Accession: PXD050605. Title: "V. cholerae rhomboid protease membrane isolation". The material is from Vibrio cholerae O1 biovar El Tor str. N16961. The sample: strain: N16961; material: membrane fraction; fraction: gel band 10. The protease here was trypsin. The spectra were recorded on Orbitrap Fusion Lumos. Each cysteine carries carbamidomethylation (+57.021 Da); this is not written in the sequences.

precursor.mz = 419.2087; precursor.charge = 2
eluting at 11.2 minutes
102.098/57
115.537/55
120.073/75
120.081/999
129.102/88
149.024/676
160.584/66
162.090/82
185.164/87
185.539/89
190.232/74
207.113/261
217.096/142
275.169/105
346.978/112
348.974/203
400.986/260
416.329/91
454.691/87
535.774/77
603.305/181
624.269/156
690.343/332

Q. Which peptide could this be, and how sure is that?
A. FSAQEQK - 0.95

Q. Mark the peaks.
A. immonium F (120.081), y6 (690.343), a2 (207.113), y5 (603.305), b2-H2O (217.096), y2 (275.169), y1-H2O (129.102)